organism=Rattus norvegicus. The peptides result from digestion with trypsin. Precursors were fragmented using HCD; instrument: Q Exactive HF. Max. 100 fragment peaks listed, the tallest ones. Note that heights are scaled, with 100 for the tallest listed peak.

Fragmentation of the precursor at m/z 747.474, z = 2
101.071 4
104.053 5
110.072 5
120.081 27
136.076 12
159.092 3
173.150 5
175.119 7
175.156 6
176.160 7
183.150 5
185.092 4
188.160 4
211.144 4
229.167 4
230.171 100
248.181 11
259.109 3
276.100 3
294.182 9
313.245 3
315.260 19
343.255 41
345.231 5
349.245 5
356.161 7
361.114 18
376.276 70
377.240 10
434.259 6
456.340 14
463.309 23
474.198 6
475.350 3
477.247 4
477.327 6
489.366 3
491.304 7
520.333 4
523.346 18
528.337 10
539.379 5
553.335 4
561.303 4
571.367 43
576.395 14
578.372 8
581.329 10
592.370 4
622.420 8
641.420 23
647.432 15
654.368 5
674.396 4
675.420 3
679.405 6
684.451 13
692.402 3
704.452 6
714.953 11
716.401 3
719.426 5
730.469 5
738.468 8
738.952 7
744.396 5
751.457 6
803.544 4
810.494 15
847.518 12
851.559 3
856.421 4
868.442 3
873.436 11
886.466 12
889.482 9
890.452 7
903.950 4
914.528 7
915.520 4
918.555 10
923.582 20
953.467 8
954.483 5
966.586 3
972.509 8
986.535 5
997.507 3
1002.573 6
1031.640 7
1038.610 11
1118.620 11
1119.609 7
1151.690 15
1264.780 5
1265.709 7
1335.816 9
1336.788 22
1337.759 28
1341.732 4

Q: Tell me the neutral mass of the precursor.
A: By the relation M = (m/z − 1.00728) × 2, M is 1492.933 Da.

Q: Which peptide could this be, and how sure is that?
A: (tmt)-ILDLYALSK(tmt)
P(correct): 99%
Next best: none found

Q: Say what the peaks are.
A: 230.171 is whole tag, 376.276 is y1, 571.367 is b3, 343.255 is b1, 463.309 is y2, 923.582 is y6, 315.260 is a1, 647.432 is y4, 810.494 is y5, 1151.690 is y8, 456.340 is b2, 576.395 is y3, 684.451 is b4, 136.076 is imm Y, 847.518 is b5, 1038.610 is y7, 918.555 is b6, 738.468 is precursor-H2O^2+, 1031.640 is b7
Another precursor seems to contribute: (tmt)-FGFYEVFK(tmt)/2 at m/z 747.93, with 434.259 is b2, 523.346 is y2, 581.329 is b3, 744.396 is b4, 751.457 is y4, 873.436 is b5, 972.509 is b6